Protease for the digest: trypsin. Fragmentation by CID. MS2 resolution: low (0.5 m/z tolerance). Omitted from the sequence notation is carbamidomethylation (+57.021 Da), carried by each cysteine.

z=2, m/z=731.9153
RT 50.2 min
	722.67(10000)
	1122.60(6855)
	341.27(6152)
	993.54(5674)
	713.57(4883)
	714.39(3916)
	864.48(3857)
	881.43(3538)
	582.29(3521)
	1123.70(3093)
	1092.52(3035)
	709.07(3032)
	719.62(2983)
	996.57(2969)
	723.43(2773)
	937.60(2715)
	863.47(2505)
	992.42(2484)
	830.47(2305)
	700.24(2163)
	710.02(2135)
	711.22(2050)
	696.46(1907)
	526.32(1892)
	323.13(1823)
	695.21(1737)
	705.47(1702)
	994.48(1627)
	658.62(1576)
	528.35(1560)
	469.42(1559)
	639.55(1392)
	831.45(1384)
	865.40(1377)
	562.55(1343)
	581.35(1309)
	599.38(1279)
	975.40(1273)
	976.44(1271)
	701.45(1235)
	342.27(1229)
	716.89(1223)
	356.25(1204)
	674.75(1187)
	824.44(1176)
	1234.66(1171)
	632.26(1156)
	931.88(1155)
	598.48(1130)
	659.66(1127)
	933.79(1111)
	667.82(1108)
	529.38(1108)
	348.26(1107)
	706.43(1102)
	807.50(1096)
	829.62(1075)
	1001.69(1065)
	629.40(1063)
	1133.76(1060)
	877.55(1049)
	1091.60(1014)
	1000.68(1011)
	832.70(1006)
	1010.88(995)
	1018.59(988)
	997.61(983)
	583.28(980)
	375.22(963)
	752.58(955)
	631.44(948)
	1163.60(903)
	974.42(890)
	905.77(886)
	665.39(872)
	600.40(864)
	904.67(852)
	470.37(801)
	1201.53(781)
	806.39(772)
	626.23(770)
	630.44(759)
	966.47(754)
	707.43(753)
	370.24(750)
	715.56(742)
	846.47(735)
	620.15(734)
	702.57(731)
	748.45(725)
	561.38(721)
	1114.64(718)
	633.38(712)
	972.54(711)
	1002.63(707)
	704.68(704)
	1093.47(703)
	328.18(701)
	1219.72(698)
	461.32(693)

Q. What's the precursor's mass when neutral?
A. Multiplying (m/z − 1.00728) by 2 gives a neutral mass of 1461.816 Da.

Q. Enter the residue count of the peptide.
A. 13 amino acid residues.

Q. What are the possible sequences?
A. {"[-17.0265]-QINKDELIGKPPK": "99%"}

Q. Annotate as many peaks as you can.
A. y3 = 341.27, y5 = 526.32, y6 = 639.55, y7 = 752.58, y8 = 881.43, y9 = 996.57, b5 = 582.29, b7 = 824.44, b10 = 1122.60, b11 = 1219.72, y8-NH3 = 864.48, b7-H2O = 806.39, b11-H2O = 1201.53, a9 = 966.47, y4 or b8++ = 469.42, precursor-H2O++ = 722.67, b5 M+1 = 583.28, y8-NH3 M+1 = 865.40, y9 M+1 = 997.61, b10 M+1 = 1123.70